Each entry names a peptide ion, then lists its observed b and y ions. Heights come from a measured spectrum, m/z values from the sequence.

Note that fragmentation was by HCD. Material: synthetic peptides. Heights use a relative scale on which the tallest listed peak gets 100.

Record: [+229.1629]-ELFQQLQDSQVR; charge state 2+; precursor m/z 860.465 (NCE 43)
<pre>
175.119,46 (y1);
274.187,8 (y2);
359.213,100 (b1);
402.246,6 (y3);
472.297,55 (b2);
489.278,97 (y4);
604.305,6 (y5);
619.365,40 (b3);
732.363,6 (y6);
747.424,33 (b4);
845.448,7 (y7);
875.482,28 (b5);
973.506,5 (y8);
988.567,7 (b6);
1101.565,5 (y9);
1116.625,2 (b7);
1231.652,5 (b8);
1248.633,7 (y10);
1361.717,6 (y11)
</pre>

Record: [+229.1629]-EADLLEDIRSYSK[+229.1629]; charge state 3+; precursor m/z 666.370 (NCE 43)
<pre>
359.213,20 (b1);
376.276,12 (y1);
430.250,9 (b2);
435.256,6 (y5^2);
463.308,20 (y2);
491.798,100 (y6^2);
545.277,65 (b3);
549.311,4 (y7^2);
626.371,11 (y3);
642.854,2 (b9^2);
658.361,30 (b4);
670.375,1 (y9^2);
713.403,26 (y4);
726.917,8 (y10^2);
771.445,14 (b5);
784.430,1 (y11^2);
819.949,3 (y12^2);
900.488,6 (b6);
982.588,1 (y6);
1015.515,20 (b7);
1128.599,1 (b8)
</pre>

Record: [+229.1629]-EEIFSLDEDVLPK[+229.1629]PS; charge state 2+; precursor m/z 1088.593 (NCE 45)
<pre>
203.103,4 (y2);
359.213,38 (b1);
488.255,100 (b2);
560.361,4 (y3);
601.339,44 (b3);
657.413,15 (y4);
748.408,24 (b4);
770.497,2 (y5);
835.440,19 (b5);
948.524,3 (b6);
1063.551,11 (b7);
1192.594,1 (b8);
1307.620,11 (b9)
</pre>

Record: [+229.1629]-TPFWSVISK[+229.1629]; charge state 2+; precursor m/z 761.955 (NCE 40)
<pre>
331.218,100 (b1);
376.276,39 (y1);
463.308,75 (y2);
575.339,25 (b3);
576.392,58 (y3);
675.460,24 (y4);
761.418,16 (b4);
762.492,70 (y5);
848.450,26 (b5);
947.519,15 (b6);
948.572,29 (y6);
1060.603,7 (b7);
1095.640,8 (y7);
1147.635,2 (b8);
1192.693,32 (y8)
</pre>